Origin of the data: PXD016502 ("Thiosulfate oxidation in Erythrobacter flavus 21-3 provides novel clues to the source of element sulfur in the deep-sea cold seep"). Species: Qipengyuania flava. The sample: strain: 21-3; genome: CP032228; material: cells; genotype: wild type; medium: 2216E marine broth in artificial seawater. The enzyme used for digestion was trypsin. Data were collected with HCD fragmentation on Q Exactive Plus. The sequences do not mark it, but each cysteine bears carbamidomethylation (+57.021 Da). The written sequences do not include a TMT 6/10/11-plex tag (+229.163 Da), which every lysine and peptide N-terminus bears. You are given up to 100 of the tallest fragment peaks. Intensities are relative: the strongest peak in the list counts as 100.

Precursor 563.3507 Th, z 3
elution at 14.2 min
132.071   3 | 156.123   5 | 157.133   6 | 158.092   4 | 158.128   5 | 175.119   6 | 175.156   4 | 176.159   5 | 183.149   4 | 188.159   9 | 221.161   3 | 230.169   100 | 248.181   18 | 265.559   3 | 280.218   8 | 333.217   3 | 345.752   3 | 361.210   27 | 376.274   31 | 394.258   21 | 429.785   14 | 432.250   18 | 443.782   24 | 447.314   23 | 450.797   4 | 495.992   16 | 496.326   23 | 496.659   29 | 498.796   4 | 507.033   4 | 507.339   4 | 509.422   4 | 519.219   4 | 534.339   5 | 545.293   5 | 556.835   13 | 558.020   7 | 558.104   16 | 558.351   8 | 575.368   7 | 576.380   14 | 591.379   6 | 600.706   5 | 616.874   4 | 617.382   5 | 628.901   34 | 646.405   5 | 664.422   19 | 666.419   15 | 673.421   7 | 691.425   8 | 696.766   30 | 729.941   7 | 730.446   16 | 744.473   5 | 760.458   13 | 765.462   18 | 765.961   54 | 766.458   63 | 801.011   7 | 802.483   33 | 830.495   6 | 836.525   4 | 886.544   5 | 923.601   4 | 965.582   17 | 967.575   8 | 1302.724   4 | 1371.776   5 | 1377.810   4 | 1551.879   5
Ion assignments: 376.274 (y1), 802.483 (y5), 628.901 (y7++), 664.422 (y8++), 361.210 (b1), 432.250 (b2), 886.544 (b4), 443.782 (b4++), 556.835 (b6++), 333.217 (a1), 230.169 (tag ion)
Interpretation: MAPKPEVTK (98%)
Modifications: only the fixed ones
Elemental formula: C68[13C]12H137N14[15N]3O19S
Error: -0.5 ppm
Explained intensity: 33%
Backbone bonds with an ion: 5 of 8
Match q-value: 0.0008
Order not fixed by the main ion series: P3-K4, P5-E6, V7-T8